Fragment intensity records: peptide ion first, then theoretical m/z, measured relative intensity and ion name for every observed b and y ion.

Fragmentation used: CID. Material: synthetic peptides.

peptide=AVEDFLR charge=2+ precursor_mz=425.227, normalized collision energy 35
171.113 26 <b2>
175.119 5 <y1>
288.203 3 <y2>
300.155 4 <b3>
340.174 6 <y5^2>
389.708 5 <y6^2>
415.182 2 <b4>
435.271 4 <y3>
550.298 18 <y4>
562.251 2 <b5>
675.335 3 <b6>
679.341 100 <y5>

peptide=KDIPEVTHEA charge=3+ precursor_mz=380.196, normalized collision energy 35
219.098 2 <y2>
227.637 15 <b4^2>
229.106 7 <y4^2>
244.129 2 <b2>
278.640 47 <y5^2>
292.158 48 <b5^2>
341.692 39 <b6^2>
343.161 5 <y6^2>
356.156 15 <y3>
357.213 48 <b3>
391.688 12 <y7^2>
448.230 3 <y8^2>
454.266 29 <b4>
457.204 100 <y4>
460.745 4 <b8^2>
505.743 3 <y9^2>
525.267 15 <b9^2>
556.273 58 <y5>
583.309 70 <b5>
682.377 3 <b6>
685.315 3 <y6>

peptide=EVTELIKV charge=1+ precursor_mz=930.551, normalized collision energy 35
330.166 5 <b3>
359.265 10 <y3>
459.209 20 <b4>
472.349 9 <y4>
572.293 100 <b5>
601.392 6 <y5>
685.377 69 <b6>
702.440 12 <y6>
801.508 5 <y7>
813.472 27 <b7>

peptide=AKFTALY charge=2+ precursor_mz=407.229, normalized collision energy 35
182.081 66 <y1>
200.139 20 <b2>
295.165 10 <y2>
316.692 4 <b6^2>
347.208 2 <b3>
366.202 14 <y3>
448.255 17 <b4>
467.250 3 <y4>
519.293 11 <b5>
614.318 32 <y5>
632.377 100 <b6>

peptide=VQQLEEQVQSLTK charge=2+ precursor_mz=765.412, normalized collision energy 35
228.134 13 <b2>
248.160 14 <y2>
356.193 31 <b3>
361.245 12 <y3>
448.277 100 <y4>
469.277 25 <b4>
576.335 85 <y5>
598.320 36 <b5>
651.849 67 <y11^2>
675.404 48 <y6>
715.878 10 <y12^2>
727.362 29 <b6>
803.462 54 <y7>
855.421 29 <b7>
932.505 91 <y8>
954.489 69 <b8>
1061.547 96 <y9>
1082.548 64 <b9>
1169.580 10 <b10>
1174.631 66 <y10>
1282.664 18 <b11>
1302.690 82 <y11>
1383.711 19 <b12>

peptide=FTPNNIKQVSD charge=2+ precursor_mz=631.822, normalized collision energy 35
221.077 5 <y2>
249.123 3 <b2>
448.204 1 <y4>
507.764 100 <y9^2>
521.788 4 <b9^2>
558.288 2 <y10^2>
565.304 6 <b10^2>
574.262 1 <b5>
576.299 7 <y5>
687.346 4 <b6>
689.383 2 <y6>
803.426 2 <y7>
943.500 2 <b8>
1014.521 11 <y9>
1042.568 8 <b9>

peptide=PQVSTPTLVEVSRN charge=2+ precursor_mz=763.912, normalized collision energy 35
226.119 9 <b2>
325.187 19 <b3>
376.194 6 <y3>
412.219 4 <b4>
475.262 7 <y4>
513.267 8 <b5>
604.305 20 <y5>
651.357 2 <y12^2>
697.886 19 <b13^2>
703.373 11 <y6>
711.367 2 <b7>
715.386 4 <y13^2>
816.457 4 <y7>
824.451 3 <b8>
917.505 3 <y8>
923.520 7 <b9>
1014.558 100 <y9>
1052.562 4 <b10>
1115.605 19 <y10>
1151.631 6 <b11>
1202.638 40 <y11>
1301.706 37 <y12>

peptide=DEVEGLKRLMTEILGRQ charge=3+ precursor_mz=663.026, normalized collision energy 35
245.077 24 <b2>
344.145 9 <b3>
360.199 16 <y3>
386.198 1 <b7^2>
464.248 5 <b8^2>
473.188 29 <b4>
474.253 6 <y8^2>
520.790 3 <b9^2>
530.209 3 <b5>
586.367 29 <y5>
608.845 28 <y10^2>
636.834 8 <b11^2>
643.293 7 <b6>
672.893 19 <y11^2>
701.356 11 <b12^2>
715.410 16 <y6>
729.435 16 <y12^2>
757.898 100 <b13^2>
771.388 1 <b7>
814.440 17 <b14^2>
816.457 29 <y7>
822.467 81 <y14^2>
842.951 2 <b15^2>
872.001 71 <y15^2>
921.001 13 <b16^2>
927.489 3 <b8>
936.522 2 <y16^2>
947.498 6 <y8>
1040.573 2 <b9>
1060.582 5 <y9>
1171.614 2 <b10>

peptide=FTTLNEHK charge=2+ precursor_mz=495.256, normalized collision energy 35
147.113 3 <y1>
249.123 22 <b2>
284.172 7 <y2>
350.171 2 <b3>
371.198 32 <y6^2>
413.214 9 <y3>
422.203 27 <b7^2>
463.255 9 <b4>
527.257 25 <y4>
577.298 2 <b5>
640.341 20 <y5>
706.341 3 <b6>
741.389 100 <y6>
842.437 9 <y7>
843.400 15 <b7>

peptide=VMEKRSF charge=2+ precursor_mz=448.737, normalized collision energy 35
166.086 2 <y1>
231.116 19 <b2>
253.118 2 <y2>
322.681 2 <b5^2>
333.682 16 <y5^2>
360.159 5 <b3>
366.197 7 <b6^2>
399.202 100 <y6^2>
409.219 11 <y3>
537.314 35 <y4>
644.355 3 <b5>
666.357 94 <y5>
797.397 12 <y6>

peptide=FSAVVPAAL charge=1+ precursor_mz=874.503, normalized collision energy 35
371.229 100 <y4>
405.213 5 <b4>
470.297 12 <y5>
504.282 29 <b5>
569.366 2 <y6>
601.334 2 <b6>
640.403 4 <y7>
672.372 15 <b7>
743.409 82 <b8>

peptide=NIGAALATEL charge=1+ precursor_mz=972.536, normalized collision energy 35
356.193 3 <b4>
427.230 5 <b5>
540.314 14 <b6>
546.313 9 <y5>
611.351 26 <b7>
617.350 5 <y6>
688.388 1 <y7>
712.399 34 <b8>
745.409 14 <y8>
841.441 100 <b9>
858.493 5 <y9>

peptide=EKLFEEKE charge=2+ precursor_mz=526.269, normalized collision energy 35
258.145 21 <b2>
259.652 4 <b4^2>
267.624 4 <y4^2>
276.155 51 <y2>
324.174 3 <b5^2>
341.158 6 <y5^2>
371.229 30 <b3>
388.695 6 <b6^2>
397.700 7 <y6^2>
405.198 40 <y3>
452.742 42 <b7^2>
461.748 100 <y7^2>
518.297 58 <b4>
534.241 27 <y4>
647.340 21 <b5>
681.309 60 <y5>
776.383 9 <b6>
794.393 98 <y6>
904.477 21 <b7>
922.488 8 <y7>

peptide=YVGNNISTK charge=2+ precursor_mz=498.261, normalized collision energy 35
263.139 24 <b2>
335.193 5 <y3>
416.730 1 <y8^2>
448.277 1 <y4>
562.320 2 <y5>
661.330 2 <b6>
676.362 2 <y6>
733.384 100 <y7>
832.452 3 <y8>